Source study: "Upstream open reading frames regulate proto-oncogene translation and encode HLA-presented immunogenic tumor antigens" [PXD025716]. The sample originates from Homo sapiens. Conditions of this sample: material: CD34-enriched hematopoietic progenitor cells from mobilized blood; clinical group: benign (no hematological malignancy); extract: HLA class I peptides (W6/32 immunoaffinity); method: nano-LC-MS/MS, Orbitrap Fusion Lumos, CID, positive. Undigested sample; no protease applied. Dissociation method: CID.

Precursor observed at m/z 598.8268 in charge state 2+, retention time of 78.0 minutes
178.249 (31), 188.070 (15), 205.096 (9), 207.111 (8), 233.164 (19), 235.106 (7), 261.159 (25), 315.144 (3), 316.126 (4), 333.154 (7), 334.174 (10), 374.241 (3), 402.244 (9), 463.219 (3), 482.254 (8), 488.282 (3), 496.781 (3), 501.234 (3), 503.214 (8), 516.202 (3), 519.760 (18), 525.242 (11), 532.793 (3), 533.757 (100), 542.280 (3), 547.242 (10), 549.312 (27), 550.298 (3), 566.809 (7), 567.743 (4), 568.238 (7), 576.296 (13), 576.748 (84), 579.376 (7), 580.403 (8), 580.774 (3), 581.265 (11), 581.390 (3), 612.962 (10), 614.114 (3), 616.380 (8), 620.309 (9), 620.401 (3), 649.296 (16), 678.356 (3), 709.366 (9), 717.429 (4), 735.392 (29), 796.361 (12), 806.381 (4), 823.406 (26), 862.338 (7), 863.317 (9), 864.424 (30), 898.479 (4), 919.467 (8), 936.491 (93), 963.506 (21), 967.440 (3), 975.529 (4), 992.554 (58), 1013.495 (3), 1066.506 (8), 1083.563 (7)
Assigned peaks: 205.096 y1 +W, 333.154 y2 +Q, 581.265 y4 +TF, 709.366 y5 +K, 823.406 y6 +N, 936.491 y7 +L, 1083.563 y8 +F, 542.280 y8^2, 261.159 b2 +IF, 374.241 b3 +L, 488.282 b4 +N, 616.380 b5 +K, 717.429 b6 +T, 992.554 b8 +FQ, 496.781 b8^2, 315.144 y2-H2O, 316.126 y2-NH3, 806.381 y6-NH3, 919.467 y7-NH3, 975.529 b8-NH3, 233.164 a2
Hits: {"IFLNKTFQW": "99%"}
Error: +0.1 ppm
Cleavages seen: 8 of 8
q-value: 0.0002
Likely interfering peptide: AYVEWFNRL [z=2] - 235.106 b2, 334.174 b3, 402.244 y3, 463.219 b4, 549.312 y4, 649.296 b5, 735.392 y5, 796.361 b6, 963.506 y7, 1066.506 b8